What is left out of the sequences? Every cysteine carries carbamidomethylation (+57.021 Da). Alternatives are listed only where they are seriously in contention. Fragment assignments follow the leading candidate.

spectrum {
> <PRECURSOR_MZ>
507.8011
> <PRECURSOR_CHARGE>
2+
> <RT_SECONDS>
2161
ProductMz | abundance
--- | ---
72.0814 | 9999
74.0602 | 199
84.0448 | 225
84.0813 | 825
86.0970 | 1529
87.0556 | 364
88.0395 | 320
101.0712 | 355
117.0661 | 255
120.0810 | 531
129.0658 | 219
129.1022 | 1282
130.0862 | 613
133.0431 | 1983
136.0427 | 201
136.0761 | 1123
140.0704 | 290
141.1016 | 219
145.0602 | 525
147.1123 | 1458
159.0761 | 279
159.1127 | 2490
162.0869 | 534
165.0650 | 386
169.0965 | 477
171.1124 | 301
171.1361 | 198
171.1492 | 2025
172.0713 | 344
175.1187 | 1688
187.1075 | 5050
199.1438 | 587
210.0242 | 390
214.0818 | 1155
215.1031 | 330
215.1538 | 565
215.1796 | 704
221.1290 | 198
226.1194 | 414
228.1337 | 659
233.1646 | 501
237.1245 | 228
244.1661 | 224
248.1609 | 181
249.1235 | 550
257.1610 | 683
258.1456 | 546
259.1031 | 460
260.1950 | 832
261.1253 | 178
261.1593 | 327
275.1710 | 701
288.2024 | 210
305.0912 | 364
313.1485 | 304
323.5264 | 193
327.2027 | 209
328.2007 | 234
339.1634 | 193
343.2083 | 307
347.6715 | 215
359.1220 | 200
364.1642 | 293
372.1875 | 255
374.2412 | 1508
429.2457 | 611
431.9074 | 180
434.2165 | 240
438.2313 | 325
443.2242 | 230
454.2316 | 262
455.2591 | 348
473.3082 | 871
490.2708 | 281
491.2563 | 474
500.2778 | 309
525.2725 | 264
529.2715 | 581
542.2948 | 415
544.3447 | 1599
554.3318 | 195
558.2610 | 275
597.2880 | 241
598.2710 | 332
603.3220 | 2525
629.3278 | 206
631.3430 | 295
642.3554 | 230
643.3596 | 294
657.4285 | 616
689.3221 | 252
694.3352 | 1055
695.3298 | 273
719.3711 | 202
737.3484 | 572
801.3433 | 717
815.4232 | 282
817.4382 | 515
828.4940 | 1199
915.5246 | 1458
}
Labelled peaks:
m/z 147.1123: y1 +K
m/z 275.1710: y2 +Q
m/z 374.2412: y3 +V
m/z 473.3082: y4 +V
m/z 544.3447: y5 +A
m/z 657.4285: y6 +L
m/z 828.4940: y8 +GN
m/z 915.5246: y9 +S
m/z 187.1075: b2 +VS
m/z 542.2948: b6
m/z 129.1022: y1-H2O
m/z 130.0862: y1-NH3
m/z 257.1610: y2-H2O
m/z 258.1456: y2-NH3
m/z 169.0965: b2-H2O
m/z 226.1194: b3-H2O
m/z 454.2316: b5-NH3
m/z 159.1127: a2
m/z 117.0661: int SG-CO
m/z 145.0602: int SG
m/z 171.1124: int AV
m/z 171.1492: int VV-CO
m/z 172.0713: int GN
m/z 199.1438: int VV
m/z 228.1337: int NL
m/z 259.1031: int SGN
m/z 327.2027: int VVQ
m/z 372.1875: int SGNL
m/z 72.0814: imm(V)
m/z 84.0448: imm(Q-NH3)
m/z 84.0813: imm(K-NH3)
m/z 86.0970: imm(L/I)
m/z 87.0556: imm(N)
m/z 101.0712: imm(Q)
Peptide: VSGNLAVVQK [very high]
Calculated monoisotopic mass: 1013.5869 Da
Precursor error: +0.7 ppm
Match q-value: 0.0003
Source protein: Rho GTPase-activating protein 9 (ARHGAP9, Q9BRR9)
Position in protein: 579-588
Protein's organism: Homo sapiens
Order not shown by the fragments: G3-N4

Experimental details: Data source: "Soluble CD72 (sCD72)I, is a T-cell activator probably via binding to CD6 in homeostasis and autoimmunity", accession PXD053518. Source species: Homo sapiens. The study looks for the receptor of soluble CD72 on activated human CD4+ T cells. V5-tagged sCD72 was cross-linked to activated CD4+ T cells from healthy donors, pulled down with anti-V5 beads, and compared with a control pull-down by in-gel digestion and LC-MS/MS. Cleavage enzyme: trypsin. Fragmentation was carried out by HCD, with Q Exactive HF as the instrument.